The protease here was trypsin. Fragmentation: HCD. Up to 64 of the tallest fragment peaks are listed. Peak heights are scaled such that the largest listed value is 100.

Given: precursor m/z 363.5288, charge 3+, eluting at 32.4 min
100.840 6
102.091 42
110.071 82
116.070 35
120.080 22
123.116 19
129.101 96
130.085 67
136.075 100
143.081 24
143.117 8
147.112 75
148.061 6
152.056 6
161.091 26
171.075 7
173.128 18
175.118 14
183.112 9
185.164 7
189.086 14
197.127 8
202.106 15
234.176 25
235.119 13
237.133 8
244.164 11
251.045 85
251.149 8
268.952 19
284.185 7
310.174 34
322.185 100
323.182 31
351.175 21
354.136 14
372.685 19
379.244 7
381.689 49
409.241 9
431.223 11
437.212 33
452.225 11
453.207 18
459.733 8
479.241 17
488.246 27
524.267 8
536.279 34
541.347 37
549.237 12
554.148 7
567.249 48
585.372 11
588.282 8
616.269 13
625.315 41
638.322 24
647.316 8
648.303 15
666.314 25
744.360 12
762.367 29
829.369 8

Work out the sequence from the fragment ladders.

For precursor m/z 363.5288 and charge 3+: neutral mass 1087.565 Da.

y series (read from the C-terminus; start 19.018, water plus a proton):
y1 147.112: +128.094 = K
y2 310.174: +163.062 = Y
y3 409.241: +99.067 = V
y4 524.267: +115.026 = D
y5 625.315: +101.048 = T
y6 762.367: +137.052 = H
From the last y ion to the whole peptide (MH+): 326.20 = an unassigned stretch

That gives {326.20}HTDVYK; these steps do not settle the rest.

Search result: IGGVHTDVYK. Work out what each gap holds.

Gap 326.20 -> IGGV (326.195)
Total: 1087.566 Da calculated, 1087.565 Da from the precursor.

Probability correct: 0.99
Ion assignments: 110.07 -> imm H | 129.10 -> y1-H2O | 130.09 -> y1-NH3 | 136.08 -> imm Y | 143.12 -> a2 | 147.11 -> y1 | 310.17 -> y2 | 351.18 -> int(GGVH) | 354.14 -> int(HTD) | 372.69 -> y6-H2O^2+ | 381.69 -> y6^2+ | 409.24 -> y3 | 431.22 -> y7^2+ | 453.21 -> int(VHTD) | 459.73 -> y8^2+ | 479.24 -> y9-H2O^2+ | 488.25 -> y9^2+ | 524.27 -> y4 | 625.32 -> y5 | 744.36 -> y6-H2O | 762.37 -> y6